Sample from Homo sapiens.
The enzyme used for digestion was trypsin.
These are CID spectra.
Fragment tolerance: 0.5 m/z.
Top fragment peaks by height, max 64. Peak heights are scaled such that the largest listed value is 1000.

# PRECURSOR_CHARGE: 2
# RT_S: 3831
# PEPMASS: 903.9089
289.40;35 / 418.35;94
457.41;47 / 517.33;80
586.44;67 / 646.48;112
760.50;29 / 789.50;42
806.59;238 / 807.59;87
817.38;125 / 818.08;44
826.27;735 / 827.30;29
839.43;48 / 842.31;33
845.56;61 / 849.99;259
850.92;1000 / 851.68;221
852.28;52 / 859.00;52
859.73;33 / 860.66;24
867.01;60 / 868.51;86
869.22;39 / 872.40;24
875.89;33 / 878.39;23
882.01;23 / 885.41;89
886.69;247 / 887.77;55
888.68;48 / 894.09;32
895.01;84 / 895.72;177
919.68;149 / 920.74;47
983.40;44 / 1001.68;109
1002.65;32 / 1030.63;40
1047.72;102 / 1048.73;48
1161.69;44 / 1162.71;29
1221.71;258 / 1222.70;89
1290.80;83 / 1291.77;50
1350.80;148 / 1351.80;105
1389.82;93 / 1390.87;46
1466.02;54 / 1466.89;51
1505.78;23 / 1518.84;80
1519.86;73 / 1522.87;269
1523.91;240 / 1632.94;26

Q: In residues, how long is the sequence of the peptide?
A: It contains 15 residues.

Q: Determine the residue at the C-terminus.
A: Arginine, written R.

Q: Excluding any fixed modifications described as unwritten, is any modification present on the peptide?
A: Yes, list propionamide on C7 and carbamidomethylation on C10.

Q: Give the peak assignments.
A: 289.40 [y2], 418.35 [y3], 517.33 [y4], 646.48 [y5], 806.59 [y6], 919.68 [y7], 1047.72 [y8], 1221.71 [y9], 1350.80 [y10], 1522.87 [y12], 826.27 [y13 2+], 457.41 [b5], 586.44 [b6], 760.50 [b7], 1001.68 [b9], 1161.69 [b10], 1290.80 [b11], 1389.82 [b12], 1518.84 [b13], 789.50 [y6-NH3], 1030.63 [y8-NH3], 1505.78 [y12-NH3], 895.01 [precursor-H2O 2+], 807.59 [y6 13C], 920.74 [y7 13C], 1002.65 [b9 13C], 1048.73 [y8 13C], 1162.71 [b10 13C], 1222.70 [y9 13C], 1291.77 [b11 13C], 1351.80 [y10 13C], 1390.87 [b12 13C], 1519.86 [b13 13C], 1523.91 [y12 13C]

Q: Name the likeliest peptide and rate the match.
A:
1) GVKGDEC[+71.0371]QLC[+57.0215]EVENR | highly likely